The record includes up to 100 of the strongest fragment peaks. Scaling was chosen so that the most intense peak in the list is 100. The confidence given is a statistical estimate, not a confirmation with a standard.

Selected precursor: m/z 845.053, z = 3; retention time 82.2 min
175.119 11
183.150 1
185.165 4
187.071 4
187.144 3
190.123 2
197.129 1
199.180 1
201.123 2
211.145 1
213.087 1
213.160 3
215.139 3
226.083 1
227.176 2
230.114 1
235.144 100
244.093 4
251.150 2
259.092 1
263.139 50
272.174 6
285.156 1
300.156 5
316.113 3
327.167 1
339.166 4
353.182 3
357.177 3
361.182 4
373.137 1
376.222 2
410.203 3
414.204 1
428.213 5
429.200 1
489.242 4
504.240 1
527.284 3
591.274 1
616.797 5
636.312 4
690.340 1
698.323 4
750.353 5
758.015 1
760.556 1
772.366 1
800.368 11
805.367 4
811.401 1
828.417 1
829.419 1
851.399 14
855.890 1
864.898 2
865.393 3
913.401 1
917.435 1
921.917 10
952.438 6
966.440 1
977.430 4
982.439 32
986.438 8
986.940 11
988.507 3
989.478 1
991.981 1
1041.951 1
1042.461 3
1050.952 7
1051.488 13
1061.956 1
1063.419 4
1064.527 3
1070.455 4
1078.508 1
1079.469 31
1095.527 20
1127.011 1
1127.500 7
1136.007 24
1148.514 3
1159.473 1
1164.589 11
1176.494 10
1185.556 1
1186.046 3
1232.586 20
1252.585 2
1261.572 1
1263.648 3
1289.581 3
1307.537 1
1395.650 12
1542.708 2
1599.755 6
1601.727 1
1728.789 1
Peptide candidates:
1. YVLGEENEGFYHIMTNFQGER: 0.99
Elemental formula: C113H161N29O36S; Matched intensity: 78%; Bond coverage: 19 of 20; Source protein: Acyl-CoA dehydrogenase (MXAN_2969, Q1D845); Residues: 223-243; Protein's organism: Myxococcus xanthus; Order not shown by the fragments: G19-E20
Fragment assignments:
m/z 175.119: y1
m/z 185.165: int VL-CO
m/z 187.071: int GE
m/z 213.160: int VL
m/z 226.083: int EN-H2O
m/z 235.144: a2
m/z 244.093: int EN
m/z 251.150: int HI
m/z 259.092: int EE
m/z 263.139: b2
m/z 300.156: int LGE
m/z 316.113: int GEE
m/z 361.182: y3
m/z 373.137: int EEN
m/z 376.222: b3
m/z 429.200: int LGEE
m/z 489.242: y4
m/z 616.797: y10^2
m/z 636.312: y5
m/z 698.323: y11^2
m/z 750.353: y6
m/z 800.368: y13^2
m/z 805.367: b7
m/z 851.399: y7
m/z 855.890: y14-H2O^2
m/z 864.898: y14^2
m/z 865.393: y14^2 M+1
m/z 913.401: y15-NH3^2
m/z 921.917: y15^2
m/z 977.430: y16-H2O^2
m/z 982.439: y8
m/z 986.438: y16^2
m/z 986.940: y16^2 M+1
m/z 1041.951: y17-H2O^2
m/z 1042.461: y17-NH3^2
m/z 1050.952: y17^2
m/z 1070.455: y18-H2O^2
m/z 1078.508: y9-NH3
m/z 1079.469: y18^2
m/z 1095.527: y9
m/z 1127.011: y19-H2O^2
m/z 1127.500: y19-NH3^2
m/z 1136.007: y19^2
m/z 1185.556: y20^2
m/z 1232.586: y10
m/z 1395.650: y11
m/z 1542.708: y12
m/z 1599.755: y13
m/z 1728.789: y14
Another precursor seems to contribute: EINAVIVFDVSGEGGGK (2+, m/z 845.94): b3 357.177, b4 428.213, y6 504.240, b5 527.284, y7 591.274, y8 690.340, y10 952.438, y12 1164.589

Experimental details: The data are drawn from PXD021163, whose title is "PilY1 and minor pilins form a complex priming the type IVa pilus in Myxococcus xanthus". The material is from Myxococcus xanthus DK 1622. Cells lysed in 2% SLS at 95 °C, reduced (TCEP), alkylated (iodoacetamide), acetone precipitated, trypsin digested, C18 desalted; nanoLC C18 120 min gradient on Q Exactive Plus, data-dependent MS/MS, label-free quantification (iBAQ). Conditions of this sample: strain: DK1622 derivative. The peptides come from proteins digested with trypsin.